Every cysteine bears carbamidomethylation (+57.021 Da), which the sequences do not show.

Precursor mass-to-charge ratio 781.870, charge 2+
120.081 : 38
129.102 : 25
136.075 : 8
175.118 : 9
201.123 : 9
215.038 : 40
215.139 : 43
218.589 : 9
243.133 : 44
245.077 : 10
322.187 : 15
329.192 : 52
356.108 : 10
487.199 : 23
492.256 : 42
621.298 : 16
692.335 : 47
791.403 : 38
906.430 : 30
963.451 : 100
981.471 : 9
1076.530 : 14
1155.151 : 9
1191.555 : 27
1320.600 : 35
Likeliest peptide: IEEDLGDVAEYPGR
Probability: 0.99
Close rivals: none found
Modifications: none
Chemical formula: C67H103N17O26
Calculated monoisotopic mass: 1561.7260 Da
Backbone bonds with an ion: 11 of 13
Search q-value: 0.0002
Measured neutral mass: 1561.725 Da
Order not fixed by the main ion series: I1-E2, P12-G13
Fragment annotation: 963.451 y9, 329.192 y3, 692.335 y6, 243.133 b2, 215.139 a2, 492.256 y4, 791.403 y7, 1320.600 y12, 906.430 y8, 1191.555 y11, 487.199 b4, 621.298 y5, 1076.530 y10, 245.077 int ED, 175.118 y1, 136.075 immonium Y

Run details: Proteolytic enzyme: trypsin. Spectra were acquired on Q Exactive HF.